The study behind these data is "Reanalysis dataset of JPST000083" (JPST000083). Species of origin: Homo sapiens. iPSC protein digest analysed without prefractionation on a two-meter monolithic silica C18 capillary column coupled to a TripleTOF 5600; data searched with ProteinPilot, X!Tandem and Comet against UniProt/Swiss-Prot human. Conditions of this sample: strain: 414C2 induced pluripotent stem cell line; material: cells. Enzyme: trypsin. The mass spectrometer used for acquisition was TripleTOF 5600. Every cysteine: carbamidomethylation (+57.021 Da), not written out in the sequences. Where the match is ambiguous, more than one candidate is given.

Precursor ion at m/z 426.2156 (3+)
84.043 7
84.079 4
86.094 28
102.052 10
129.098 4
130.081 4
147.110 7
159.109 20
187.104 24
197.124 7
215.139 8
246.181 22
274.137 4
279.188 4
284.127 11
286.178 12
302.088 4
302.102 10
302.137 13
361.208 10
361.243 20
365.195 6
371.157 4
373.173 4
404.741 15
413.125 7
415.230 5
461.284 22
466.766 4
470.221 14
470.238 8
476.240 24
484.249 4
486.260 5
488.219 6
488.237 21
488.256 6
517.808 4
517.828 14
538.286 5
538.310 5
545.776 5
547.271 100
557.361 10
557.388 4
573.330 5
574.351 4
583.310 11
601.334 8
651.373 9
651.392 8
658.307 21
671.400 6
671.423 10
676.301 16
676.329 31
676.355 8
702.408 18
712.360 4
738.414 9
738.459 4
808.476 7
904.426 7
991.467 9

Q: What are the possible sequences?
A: SVVSDLEADDVK [near certain, 99%]

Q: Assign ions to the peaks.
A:
- y5, 547.271
- L/I immonium, 86.094
- b2, 187.104
- y4, 476.240
- y2, 246.181
- y6-H2O, 658.307
- b5, 488.237
- b5-H2O, 470.221
- internal-VSD, 302.137
- b3, 286.178
- internal-VSD-H2O, 284.127
- b6-H2O, 583.310
- y3, 361.208
- y9, 991.467
- y8, 904.426
- E-H2O immonium, 84.043
- y10^2, 545.776
- b7-H2O, 712.360
- y5^2, 274.137